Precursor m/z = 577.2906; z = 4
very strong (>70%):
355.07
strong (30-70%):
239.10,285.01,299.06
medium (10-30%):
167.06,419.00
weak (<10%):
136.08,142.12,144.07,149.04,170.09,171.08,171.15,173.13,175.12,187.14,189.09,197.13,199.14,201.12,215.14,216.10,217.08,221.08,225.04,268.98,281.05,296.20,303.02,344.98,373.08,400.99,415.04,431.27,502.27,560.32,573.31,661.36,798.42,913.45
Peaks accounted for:
m/z 175.12: y1 +R
m/z 431.27: y3 +QK
m/z 560.32: y4 +E
m/z 661.36: y5 +T
m/z 798.42: y6 +H
m/z 913.45: y7 +D
m/z 215.14: b2 +IT
m/z 197.13: b2-H2O
m/z 296.20: b3-H2O
m/z 187.14: a2
Candidate sequences:
1) ITVVAGEHNTEEIDHTEQKR [good]
Elemental formula: C96H156N30O36; Calculated mass: 2305.1299 Da; Error: +1.5 ppm; Bonds covered: 7 of 19; Source protein: Coagulation factor IX (F9, F6RFT9); Location: 271-290; Precursor neutral mass: 2305.133 Da; Order not shown by the fragments: I1-T2, V3-I13, Q18-K19

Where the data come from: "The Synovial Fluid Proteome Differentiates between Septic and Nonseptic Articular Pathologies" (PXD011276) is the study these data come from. Sample organism: Equus caballus. Recorded for this sample: material: synovial fluid; health: healthy; collection: post mortem, abattoir; extract: ProteoMiner low-abundance protein enrichment, on-bead tryptic digest. Proteolysis was carried out with trypsin. Spectrometer: Q Exactive.